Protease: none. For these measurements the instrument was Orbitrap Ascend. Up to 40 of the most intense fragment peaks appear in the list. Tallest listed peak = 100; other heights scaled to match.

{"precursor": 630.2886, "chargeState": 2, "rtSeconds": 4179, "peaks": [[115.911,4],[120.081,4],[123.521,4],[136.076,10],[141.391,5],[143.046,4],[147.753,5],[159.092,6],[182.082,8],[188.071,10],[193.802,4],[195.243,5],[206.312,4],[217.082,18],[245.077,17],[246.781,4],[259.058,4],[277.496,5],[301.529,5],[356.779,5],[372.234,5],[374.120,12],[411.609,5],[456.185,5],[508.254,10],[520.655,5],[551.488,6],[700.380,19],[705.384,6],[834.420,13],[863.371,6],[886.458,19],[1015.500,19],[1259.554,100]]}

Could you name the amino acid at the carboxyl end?
Y, that is, tyrosine.

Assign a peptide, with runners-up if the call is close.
{"DEEWFRSKY": "near certain, 99%"}

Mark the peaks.
886.46: y6
700.38: y5
1015.50: y7
217.08: a2
245.08: b2
374.12: b3
136.08: Imm-Y
508.25: y7 2+
182.08: y1
863.37: b6
159.09: Imm-W
372.23: RSK internal
120.08: Imm-F

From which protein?
Serrate RNA effector molecule homolog (SRRT, Q9BXP5), residues 193 to 201.

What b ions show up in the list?
b2, b3 and b6.

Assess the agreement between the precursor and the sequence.
Computed m/z 630.2882, giving +0.6 ppm error.

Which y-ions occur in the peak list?
y1, y5, y6 and y7.